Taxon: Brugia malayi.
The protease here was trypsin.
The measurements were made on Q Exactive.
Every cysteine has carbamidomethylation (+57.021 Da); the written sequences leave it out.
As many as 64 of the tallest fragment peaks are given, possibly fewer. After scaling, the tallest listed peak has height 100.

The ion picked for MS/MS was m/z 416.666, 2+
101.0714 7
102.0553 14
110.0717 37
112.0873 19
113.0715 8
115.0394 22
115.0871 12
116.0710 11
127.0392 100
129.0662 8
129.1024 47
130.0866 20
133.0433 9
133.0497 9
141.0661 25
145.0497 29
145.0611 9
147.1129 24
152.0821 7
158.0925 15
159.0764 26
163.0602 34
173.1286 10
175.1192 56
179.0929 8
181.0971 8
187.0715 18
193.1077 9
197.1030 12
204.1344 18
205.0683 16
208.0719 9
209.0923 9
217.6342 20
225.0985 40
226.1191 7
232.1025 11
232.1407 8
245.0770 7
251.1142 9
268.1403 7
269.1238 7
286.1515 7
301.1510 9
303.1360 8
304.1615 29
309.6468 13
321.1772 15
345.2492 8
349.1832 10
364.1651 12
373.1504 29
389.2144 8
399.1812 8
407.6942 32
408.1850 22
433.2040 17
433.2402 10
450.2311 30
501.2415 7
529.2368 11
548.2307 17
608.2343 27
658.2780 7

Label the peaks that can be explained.
y1 +K 147.1129
y2 +G 204.1344
y3 +C 364.1651
y5 +DE 608.2343
y6^2 +H 373.1504
b2 +SH 225.0985
y1-H2O 129.1024
y1-NH3 130.0866
a2 197.1030
Imm-E 102.0553
Imm-H 110.0717
Imm-C(cam) 133.0433

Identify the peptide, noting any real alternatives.
SHDECGK
Est. probability: 99%
Alternative assignments: n/a

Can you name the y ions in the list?
y1, y2, y3, y5 and y6.

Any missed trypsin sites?
No, none.